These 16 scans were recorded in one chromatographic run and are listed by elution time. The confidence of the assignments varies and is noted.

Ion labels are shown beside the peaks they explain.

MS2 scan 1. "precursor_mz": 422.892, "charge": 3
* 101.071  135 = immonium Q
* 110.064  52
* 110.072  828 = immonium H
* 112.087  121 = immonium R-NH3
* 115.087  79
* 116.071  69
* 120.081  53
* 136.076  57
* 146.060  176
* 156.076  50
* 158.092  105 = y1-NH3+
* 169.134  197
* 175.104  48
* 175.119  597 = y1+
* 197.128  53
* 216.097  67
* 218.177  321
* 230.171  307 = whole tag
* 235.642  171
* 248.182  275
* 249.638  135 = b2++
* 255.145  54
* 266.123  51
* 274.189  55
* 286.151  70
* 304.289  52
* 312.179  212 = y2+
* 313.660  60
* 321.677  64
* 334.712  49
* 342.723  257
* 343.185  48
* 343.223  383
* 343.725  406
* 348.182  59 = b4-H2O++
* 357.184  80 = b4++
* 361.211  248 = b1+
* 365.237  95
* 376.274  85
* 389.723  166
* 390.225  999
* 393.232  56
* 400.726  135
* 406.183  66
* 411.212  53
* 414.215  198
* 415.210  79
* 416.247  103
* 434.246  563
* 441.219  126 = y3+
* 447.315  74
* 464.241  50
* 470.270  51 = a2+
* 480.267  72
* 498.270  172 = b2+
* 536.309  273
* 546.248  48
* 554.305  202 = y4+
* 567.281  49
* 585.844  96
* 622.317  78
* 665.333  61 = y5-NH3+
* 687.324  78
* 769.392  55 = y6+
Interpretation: [TMT6plex]-MHSQLEHR (high)
Formula: C50[13C]4H88N17[15N]O15S
Taxon: Rattus norvegicus
Observed mass: 1265.654 Da
Termini: one end was not made by the enzyme

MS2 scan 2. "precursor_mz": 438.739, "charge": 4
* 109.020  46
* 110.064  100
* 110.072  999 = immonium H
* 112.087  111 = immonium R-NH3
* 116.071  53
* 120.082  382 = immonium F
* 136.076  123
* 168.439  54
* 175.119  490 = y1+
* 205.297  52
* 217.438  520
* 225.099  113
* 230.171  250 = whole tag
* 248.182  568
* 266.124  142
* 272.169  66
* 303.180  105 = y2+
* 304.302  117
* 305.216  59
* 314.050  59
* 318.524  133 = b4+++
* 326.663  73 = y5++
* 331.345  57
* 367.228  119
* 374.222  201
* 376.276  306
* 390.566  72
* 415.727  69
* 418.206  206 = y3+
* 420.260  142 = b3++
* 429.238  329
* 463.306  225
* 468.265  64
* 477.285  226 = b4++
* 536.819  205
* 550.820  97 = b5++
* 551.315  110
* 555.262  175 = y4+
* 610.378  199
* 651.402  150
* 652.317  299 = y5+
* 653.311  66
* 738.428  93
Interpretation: [TMT6plex]-K[TMT6plex]HDNFPHN[Deamidated]QR (medium); [TMT6plex]-K[TMT6plex]HDNFPHNQ[Deamidated]R (very low)
The site of the modification is ambiguous.
Taxon: Rattus norvegicus
Observed mass: 1750.927 Da

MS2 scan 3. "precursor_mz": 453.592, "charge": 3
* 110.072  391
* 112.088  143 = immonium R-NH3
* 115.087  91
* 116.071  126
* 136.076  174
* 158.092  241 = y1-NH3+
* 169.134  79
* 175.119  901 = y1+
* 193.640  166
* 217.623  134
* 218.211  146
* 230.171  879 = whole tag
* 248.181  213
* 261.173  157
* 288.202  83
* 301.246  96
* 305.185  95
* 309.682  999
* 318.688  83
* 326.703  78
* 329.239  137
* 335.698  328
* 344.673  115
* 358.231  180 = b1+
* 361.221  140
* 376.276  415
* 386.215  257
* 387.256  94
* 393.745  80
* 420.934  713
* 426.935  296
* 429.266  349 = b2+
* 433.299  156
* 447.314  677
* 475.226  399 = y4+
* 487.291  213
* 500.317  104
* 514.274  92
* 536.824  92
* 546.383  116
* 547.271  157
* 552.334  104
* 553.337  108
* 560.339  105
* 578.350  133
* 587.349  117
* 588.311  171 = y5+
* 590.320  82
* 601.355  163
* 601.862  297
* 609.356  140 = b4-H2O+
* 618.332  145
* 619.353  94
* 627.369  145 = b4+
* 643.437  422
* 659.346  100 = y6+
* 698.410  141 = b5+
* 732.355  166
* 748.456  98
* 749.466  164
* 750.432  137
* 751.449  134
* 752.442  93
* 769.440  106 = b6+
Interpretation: [TMT6plex]-QAPTAALGQDR with an M+2 precursor (fairly high)
Formula: C54[13C]4H98N17[15N]O19
Taxon: Rattus norvegicus
Observed mass: 1357.754 Da (M+2 peak)

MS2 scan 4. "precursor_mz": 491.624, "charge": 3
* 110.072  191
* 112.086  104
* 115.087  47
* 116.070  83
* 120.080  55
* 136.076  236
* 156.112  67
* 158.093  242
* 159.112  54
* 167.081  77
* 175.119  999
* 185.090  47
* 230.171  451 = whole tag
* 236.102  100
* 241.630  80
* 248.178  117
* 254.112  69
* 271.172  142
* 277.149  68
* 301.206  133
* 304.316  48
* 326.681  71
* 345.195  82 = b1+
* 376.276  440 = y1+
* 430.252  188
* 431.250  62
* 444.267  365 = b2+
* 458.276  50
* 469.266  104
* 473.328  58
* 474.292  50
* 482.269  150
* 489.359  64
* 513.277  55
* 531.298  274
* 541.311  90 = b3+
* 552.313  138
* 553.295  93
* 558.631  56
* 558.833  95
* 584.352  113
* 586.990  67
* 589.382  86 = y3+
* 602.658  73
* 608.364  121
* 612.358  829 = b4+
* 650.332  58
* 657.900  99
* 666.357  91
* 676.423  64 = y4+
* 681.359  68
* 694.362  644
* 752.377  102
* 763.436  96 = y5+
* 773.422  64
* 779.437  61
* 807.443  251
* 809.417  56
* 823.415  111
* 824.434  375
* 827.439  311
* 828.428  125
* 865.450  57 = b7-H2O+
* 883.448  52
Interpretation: [TMT6plex]-DVPAPSSVNK[TMT6plex] with an M+1 precursor (high)
Formula: C59[13C]8H112N14[15N]2O20
Observed mass: 1471.850 Da (M+1 peak)

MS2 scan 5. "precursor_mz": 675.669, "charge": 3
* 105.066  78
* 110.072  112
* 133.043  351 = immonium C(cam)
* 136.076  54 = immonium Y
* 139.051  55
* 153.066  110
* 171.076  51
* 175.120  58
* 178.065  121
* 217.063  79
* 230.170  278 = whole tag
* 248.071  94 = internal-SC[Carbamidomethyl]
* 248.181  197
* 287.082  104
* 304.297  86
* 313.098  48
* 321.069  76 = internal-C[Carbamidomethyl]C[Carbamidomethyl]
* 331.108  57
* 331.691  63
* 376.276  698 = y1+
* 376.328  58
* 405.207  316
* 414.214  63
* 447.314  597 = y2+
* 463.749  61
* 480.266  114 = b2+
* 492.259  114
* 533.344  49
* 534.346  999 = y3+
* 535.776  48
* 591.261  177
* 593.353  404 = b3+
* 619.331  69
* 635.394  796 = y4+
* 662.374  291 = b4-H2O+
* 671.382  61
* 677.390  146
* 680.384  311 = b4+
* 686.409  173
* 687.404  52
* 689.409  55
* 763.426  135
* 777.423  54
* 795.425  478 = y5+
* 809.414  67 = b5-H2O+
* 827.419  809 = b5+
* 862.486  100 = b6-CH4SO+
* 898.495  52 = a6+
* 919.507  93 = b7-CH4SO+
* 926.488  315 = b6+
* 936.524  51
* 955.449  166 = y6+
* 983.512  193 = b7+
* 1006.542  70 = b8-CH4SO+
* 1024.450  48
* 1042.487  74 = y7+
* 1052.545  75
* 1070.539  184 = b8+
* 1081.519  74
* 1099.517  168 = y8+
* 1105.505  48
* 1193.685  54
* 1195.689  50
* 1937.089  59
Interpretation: [TMT6plex]-SYLSM[Oxidation]VGSC[Carbamidomethyl]C[Carbamidomethyl]TSAK[TMT6plex] (high)
Formula: C78[13C]8H143N19[15N]2O28S3
Taxon: Rattus norvegicus
Observed mass: 2023.985 Da

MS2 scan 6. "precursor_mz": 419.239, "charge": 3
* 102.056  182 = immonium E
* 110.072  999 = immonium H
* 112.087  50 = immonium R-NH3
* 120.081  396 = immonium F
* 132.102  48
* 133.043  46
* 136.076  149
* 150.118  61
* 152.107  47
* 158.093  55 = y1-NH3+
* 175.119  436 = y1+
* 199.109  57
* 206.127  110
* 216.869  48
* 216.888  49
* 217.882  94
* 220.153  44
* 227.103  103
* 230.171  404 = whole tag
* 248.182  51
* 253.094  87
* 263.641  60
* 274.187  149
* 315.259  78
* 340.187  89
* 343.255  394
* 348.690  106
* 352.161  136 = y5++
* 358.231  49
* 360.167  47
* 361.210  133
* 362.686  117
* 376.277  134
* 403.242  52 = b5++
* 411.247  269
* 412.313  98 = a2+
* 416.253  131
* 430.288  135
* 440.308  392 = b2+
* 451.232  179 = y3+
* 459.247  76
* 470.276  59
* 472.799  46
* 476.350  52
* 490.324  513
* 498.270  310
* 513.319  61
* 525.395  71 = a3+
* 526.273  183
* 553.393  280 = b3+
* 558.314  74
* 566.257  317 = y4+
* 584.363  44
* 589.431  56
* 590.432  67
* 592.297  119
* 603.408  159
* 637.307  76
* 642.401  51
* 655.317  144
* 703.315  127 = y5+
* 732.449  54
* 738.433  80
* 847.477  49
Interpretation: [TMT6plex]-PLLHDFER (high)
Formula: C55[13C]4H91N14[15N]O15
Observed mass: 1254.695 Da

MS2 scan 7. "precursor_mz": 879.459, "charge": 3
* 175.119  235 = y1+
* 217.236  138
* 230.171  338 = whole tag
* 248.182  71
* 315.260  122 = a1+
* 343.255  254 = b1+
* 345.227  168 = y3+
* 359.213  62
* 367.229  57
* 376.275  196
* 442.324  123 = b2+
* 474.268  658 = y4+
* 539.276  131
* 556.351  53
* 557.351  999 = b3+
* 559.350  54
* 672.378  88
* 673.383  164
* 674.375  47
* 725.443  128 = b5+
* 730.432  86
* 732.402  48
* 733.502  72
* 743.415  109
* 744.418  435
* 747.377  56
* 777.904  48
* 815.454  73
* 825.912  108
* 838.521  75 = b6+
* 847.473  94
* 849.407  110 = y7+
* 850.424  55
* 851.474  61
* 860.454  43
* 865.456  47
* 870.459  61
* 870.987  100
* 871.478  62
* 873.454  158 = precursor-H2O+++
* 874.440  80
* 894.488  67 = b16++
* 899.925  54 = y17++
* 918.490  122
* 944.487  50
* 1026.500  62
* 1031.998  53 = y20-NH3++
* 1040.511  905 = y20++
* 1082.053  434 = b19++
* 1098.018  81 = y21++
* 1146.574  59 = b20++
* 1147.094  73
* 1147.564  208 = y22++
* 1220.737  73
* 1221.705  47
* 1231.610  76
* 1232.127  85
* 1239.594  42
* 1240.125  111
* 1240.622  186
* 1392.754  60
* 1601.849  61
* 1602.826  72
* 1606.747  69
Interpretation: [TMT6plex]-IVDPAISSSGPAGSYRPYDEGLR (fairly high)
Formula: C113[13C]4H183N30[15N]O38
Taxon: Rattus norvegicus
Observed mass: 2635.355 Da
Termini: one end was not made by the enzyme

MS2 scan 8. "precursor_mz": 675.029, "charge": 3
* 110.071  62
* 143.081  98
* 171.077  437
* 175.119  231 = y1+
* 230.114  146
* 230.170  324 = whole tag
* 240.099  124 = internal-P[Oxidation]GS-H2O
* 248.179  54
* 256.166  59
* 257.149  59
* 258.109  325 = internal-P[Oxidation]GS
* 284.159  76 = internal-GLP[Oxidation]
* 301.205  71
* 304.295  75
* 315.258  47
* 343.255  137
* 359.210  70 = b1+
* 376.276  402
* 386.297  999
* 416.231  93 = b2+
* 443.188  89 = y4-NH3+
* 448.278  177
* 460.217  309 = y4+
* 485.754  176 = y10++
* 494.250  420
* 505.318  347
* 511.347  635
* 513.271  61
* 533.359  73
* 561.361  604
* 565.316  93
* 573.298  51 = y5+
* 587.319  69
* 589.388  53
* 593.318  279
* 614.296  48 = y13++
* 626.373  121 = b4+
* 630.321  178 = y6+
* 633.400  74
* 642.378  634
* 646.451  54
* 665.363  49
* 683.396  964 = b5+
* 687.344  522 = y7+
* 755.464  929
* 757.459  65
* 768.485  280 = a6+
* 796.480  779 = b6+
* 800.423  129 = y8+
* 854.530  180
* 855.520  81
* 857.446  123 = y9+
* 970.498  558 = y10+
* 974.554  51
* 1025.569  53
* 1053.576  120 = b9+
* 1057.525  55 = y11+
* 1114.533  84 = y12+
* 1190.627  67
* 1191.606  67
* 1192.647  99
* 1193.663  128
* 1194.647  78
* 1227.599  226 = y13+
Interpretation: [TMT6plex]-EGPLGLP[Oxidation]GSP[Oxidation]GLGGLP[Oxidation]GDR (medium)
Observed mass: 2022.065 Da

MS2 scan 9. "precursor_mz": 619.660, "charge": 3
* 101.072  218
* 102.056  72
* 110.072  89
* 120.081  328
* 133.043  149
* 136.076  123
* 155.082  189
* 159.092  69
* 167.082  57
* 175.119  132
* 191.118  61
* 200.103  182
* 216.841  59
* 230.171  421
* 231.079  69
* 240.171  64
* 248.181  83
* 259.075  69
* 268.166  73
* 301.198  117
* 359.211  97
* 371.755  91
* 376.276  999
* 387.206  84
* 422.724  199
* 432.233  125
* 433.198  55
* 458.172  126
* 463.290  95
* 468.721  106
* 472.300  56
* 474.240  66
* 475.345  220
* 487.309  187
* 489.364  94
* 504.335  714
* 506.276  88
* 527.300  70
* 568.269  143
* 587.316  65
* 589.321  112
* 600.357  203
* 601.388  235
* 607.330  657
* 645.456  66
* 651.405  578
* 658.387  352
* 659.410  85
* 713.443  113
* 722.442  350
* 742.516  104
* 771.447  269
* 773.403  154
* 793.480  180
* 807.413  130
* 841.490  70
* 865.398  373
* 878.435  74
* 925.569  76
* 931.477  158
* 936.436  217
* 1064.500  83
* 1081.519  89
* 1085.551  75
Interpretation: unknown
Observed mass: 1855.958 Da

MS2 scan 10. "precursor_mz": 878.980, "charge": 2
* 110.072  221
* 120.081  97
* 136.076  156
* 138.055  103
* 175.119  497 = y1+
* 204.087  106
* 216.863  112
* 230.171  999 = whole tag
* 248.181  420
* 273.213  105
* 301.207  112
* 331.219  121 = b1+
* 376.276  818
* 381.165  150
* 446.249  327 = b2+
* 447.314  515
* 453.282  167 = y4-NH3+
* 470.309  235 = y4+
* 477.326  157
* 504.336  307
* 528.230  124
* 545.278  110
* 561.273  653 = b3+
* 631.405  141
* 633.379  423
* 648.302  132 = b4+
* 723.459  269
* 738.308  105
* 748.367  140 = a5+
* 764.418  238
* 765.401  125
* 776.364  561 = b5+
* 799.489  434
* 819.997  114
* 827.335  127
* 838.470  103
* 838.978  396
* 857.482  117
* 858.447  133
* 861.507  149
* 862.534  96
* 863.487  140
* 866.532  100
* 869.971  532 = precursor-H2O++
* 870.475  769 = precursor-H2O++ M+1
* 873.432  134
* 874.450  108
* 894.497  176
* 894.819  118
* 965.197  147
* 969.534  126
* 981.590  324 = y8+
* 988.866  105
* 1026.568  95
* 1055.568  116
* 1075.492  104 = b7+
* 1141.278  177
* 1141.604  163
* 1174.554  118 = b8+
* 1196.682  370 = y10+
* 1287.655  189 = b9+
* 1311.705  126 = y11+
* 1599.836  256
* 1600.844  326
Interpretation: [TMT6plex]-TDDSQPW[Oxidation]VLPVVR (low); [TMT6plex]-TDDSQP[Oxidation]WVLPVVR (very low)
The site of the modification is ambiguous.
Observed mass: 1755.945 Da

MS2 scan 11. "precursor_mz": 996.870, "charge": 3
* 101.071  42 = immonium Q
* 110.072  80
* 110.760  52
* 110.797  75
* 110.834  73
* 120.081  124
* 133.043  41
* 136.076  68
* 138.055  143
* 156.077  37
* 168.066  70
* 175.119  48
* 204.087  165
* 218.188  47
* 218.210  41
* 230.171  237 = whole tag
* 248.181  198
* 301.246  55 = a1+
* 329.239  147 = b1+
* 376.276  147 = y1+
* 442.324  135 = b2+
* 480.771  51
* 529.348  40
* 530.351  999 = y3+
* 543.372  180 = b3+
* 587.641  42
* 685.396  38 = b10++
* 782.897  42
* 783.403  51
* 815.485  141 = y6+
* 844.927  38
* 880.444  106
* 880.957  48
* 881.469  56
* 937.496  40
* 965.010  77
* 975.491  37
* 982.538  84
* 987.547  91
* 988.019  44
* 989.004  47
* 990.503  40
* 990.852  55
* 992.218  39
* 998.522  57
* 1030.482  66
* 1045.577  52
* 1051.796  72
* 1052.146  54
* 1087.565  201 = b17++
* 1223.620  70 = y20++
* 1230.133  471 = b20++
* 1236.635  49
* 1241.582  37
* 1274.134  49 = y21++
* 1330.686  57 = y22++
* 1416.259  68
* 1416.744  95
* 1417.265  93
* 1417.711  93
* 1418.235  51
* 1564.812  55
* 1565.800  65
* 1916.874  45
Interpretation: [TMT6plex]-VLTPTQVMNRP[Oxidation]SSISW[Oxidation]DGLDPGK[TMT6plex] (very low); [TMT6plex]-VLTPTQVM[Oxidation]NRPSSISW[Oxidation]DGLDPGK[TMT6plex] (very low); [TMT6plex]-VLTPTQVM[Oxidation]NRP[Oxidation]SSISWDGLDPGK[TMT6plex] (very low)
The site of the modification is ambiguous.
Observed mass: 2987.588 Da

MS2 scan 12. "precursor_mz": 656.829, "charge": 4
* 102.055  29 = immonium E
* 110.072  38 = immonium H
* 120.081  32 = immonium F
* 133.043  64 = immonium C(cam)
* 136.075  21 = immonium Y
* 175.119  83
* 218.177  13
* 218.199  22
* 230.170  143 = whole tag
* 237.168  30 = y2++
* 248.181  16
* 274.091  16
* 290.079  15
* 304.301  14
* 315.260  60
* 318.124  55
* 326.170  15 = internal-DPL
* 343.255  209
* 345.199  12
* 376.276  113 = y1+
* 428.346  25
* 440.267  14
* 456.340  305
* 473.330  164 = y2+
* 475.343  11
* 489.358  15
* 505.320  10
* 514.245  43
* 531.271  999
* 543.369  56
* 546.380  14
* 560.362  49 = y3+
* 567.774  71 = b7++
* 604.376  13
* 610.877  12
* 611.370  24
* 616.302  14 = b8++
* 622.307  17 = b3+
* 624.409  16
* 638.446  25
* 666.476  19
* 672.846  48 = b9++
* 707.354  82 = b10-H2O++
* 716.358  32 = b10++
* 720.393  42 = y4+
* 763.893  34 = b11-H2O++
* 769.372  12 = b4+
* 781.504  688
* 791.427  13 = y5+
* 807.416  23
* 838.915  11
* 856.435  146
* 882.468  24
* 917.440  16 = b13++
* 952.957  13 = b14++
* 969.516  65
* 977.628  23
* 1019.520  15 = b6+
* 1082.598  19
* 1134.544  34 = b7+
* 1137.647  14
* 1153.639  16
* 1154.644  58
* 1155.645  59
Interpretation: [TMT6plex]-YNDFLHDPLSLC[Carbamidomethyl]EAC[Carbamidomethyl]SPK[TMT6plex] (high)
Formula: C110[13C]8H180N26[15N]2O35S2
Observed mass: 2623.287 Da

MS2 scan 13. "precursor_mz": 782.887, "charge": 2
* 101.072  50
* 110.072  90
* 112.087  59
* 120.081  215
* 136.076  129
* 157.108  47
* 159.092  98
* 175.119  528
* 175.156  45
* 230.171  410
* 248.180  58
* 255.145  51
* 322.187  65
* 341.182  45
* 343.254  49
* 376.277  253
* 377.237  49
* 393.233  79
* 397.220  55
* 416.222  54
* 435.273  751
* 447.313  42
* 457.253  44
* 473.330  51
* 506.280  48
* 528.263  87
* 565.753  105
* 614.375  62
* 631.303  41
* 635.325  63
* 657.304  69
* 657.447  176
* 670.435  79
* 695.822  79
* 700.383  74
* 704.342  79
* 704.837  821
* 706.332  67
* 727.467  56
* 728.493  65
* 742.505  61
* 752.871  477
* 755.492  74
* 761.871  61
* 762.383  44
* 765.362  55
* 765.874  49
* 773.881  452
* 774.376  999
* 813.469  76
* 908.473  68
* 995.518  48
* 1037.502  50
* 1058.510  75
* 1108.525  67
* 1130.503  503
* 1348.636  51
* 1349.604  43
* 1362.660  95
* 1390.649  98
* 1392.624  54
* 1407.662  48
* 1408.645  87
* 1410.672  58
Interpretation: unidentified
Observed mass: 1563.759 Da

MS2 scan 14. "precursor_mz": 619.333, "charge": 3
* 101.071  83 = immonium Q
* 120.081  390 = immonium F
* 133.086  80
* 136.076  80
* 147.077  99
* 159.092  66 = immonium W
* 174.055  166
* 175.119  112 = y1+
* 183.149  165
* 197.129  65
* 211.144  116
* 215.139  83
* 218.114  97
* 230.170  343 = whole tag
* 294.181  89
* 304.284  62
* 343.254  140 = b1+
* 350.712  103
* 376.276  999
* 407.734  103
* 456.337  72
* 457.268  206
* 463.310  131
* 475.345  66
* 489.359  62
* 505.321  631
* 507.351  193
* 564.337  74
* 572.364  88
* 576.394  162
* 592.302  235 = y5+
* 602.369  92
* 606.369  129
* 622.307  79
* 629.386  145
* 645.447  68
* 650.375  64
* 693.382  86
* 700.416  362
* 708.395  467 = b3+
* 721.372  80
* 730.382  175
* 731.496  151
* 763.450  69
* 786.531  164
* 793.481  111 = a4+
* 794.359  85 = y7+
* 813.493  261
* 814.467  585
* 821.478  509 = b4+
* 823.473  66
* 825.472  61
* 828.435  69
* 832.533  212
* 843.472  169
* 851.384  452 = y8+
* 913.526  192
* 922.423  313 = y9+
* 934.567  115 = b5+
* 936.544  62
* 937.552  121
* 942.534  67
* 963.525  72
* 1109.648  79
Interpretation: [TMT6plex]-IFW[Dioxidation]LLAGSDSQTTR (fairly high)
Formula: C80[13C]4H131N20[15N]O26
Taxon: Rattus norvegicus
Observed mass: 1854.977 Da

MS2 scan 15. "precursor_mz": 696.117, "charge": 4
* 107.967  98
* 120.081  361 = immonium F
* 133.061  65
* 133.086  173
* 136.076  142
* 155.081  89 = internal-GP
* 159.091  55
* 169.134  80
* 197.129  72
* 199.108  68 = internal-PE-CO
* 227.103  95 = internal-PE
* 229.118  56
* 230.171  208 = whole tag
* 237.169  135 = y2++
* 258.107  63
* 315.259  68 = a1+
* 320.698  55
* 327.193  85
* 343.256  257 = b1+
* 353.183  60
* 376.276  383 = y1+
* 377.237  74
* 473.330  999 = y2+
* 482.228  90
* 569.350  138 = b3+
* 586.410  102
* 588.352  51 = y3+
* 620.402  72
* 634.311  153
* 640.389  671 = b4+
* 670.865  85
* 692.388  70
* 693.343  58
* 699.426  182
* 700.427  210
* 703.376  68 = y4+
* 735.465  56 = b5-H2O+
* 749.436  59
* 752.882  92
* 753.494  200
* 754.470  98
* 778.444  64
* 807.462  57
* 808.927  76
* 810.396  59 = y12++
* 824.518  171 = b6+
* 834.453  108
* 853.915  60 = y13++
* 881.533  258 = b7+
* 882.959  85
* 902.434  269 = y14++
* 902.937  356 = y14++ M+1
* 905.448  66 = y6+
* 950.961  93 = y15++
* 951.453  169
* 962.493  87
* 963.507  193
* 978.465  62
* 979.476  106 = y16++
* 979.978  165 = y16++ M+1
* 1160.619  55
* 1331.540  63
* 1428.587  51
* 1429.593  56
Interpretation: [TMT6plex]-IPEALAGPPSDFGLFLSDDDPK[TMT6plex] plus a sodium ion in place of a proton (+21.982 Da), site not determined (fairly high)
Taxon: Rattus norvegicus
Observed mass: 2780.439 Da

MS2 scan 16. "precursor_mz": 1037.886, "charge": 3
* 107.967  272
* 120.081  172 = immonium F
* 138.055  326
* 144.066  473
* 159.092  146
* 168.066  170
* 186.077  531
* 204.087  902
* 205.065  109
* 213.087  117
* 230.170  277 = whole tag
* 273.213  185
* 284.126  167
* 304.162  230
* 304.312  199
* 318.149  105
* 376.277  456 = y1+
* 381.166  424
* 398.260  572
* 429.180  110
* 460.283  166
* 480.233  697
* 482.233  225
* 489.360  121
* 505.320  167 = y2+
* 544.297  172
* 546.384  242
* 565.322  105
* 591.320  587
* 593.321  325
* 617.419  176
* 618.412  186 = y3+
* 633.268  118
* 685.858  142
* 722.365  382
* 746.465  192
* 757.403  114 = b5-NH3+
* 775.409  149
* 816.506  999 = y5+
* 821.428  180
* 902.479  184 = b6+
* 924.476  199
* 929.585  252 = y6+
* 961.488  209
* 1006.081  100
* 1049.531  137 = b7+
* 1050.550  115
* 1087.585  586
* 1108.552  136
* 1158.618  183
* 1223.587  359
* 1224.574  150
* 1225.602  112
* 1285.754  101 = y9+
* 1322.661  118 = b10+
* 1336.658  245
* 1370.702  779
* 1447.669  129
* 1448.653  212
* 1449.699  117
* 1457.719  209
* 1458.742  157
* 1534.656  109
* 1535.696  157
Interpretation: [TMT6plex]-LESQSQFSADLDQFDQLLPTLEK[TMT6plex] with an M+1 precursor (fairly high)
Formula: C133[13C]8H222N30[15N]2O46
Observed mass: 3110.636 Da (M+1 peak)

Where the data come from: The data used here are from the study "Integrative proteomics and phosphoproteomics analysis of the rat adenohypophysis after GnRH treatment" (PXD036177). Sample organism: Rattus norvegicus. Experimental condition: material: adenohypophysis; multiplexed conditions: negative control and GnRH (gonadorelin) treated. The proteins underwent trypsin digestion. For these measurements the instrument was Q Exactive HF and fragmentation was done by HCD.